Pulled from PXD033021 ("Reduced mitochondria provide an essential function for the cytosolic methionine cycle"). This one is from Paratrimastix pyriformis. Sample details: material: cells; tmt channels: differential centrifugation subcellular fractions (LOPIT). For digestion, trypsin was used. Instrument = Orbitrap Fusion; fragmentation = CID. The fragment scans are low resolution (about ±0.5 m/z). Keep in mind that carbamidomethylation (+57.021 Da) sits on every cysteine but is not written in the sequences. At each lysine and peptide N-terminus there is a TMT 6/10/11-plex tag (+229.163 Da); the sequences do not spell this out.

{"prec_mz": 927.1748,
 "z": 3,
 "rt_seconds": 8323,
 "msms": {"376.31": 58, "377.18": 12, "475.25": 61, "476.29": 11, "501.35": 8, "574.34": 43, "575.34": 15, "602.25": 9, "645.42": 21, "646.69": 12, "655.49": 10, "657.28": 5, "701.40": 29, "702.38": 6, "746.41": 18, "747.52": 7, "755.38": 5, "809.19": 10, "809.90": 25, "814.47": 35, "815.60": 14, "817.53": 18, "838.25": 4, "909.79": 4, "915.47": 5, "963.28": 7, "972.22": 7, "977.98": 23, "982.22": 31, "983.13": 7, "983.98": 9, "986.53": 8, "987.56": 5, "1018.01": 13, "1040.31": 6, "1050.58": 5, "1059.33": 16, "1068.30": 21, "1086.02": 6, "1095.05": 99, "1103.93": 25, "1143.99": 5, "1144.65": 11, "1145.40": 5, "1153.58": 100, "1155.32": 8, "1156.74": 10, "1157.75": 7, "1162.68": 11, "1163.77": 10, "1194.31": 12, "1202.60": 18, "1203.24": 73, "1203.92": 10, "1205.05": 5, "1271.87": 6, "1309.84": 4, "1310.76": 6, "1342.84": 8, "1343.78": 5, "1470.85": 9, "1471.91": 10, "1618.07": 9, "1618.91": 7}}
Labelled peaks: y(1) 376.31, y(2) 475.25, y(3) 574.34, y(4) 645.42, y(5) 746.41, y(6) 817.53, y(9) 1162.68, y(10) 1309.84, y(10)^2 655.49, y(12)^2 755.38, y(17)^2 983.98, y(18)^2 1040.31, b(3) 501.35, b(4) 602.25, b(5) 701.40, b(6) 814.47, b(8) 986.53, b(10) 1156.74, b(11) 1271.87, b(12) 1342.84, b(13) 1470.85, b(14)^2 809.90, b(17)^2 982.22, b(19)^2 1068.30, b(20)^2 1103.93, b(21)^2 1153.58, b(22)^2 1202.60, y(9)-H2O 1144.65, b(20)-H2O^2 1095.05, b(21)-H2O^2 1143.99, y(1) M+1 377.18, y(2) M+1 476.29, y(3) M+1 575.34, b(5) M+1 702.38, y(5) M+1 747.52, b(6) M+1 815.60, b(8) M+1 987.56, b(10) M+1 1157.75, b(12) M+1 1343.78
Peptide: SIATVLN[Deamidated]GGLDAQFGQCATAVVK (85%); else other (15%)
Molecular formula: C116[13C]8H205N29[15N]2O38S
Calculated monoisotopic mass: 2778.4992 Da
Protein match: Cullin-associated NEDD8-dissociated protein 1 (PAPYR_1660, A0ABQ8UUC3)
Observed mass: 2778.503 Da
Order not fixed by the main ion series: S1-A3, N7-G8, G9-L10, G15-C17